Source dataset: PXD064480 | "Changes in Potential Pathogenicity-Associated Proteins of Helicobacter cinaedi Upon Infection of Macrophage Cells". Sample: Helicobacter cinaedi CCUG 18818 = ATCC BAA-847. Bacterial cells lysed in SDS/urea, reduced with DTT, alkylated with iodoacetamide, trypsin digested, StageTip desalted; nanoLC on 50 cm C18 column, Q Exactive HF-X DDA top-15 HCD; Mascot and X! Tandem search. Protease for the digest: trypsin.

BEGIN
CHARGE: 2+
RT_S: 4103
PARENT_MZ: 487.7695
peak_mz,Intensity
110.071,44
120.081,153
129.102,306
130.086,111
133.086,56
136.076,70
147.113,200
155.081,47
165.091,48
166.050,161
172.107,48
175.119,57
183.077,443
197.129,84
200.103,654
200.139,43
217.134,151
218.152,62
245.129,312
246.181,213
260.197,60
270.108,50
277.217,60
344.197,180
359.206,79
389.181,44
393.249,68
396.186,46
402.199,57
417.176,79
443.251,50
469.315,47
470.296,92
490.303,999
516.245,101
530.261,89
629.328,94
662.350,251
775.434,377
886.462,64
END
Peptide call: AQIGDPFVK [0.99]
Modifications: none; Elemental formula: C45H71N11O13; Backbone bonds with an ion: 6 of 8; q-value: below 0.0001; Observed mass: 973.524 Da; Order not shown by the fragments: A1-Q2, G4-D5
Fragment ions:
imm F	120.081
y1-H2O	129.102
y1-NH3	130.086
y1	147.113
a2	172.107
b2-NH3	183.077
b2	200.103
internal-PF-CO	217.134
internal-PF	245.129
y2	246.181
internal-GDP	270.108
internal-PFV	344.197
y3	393.249
internal-GDPF	417.176
y4	490.303
y6	662.350
y7	775.434
y8-NH3	886.462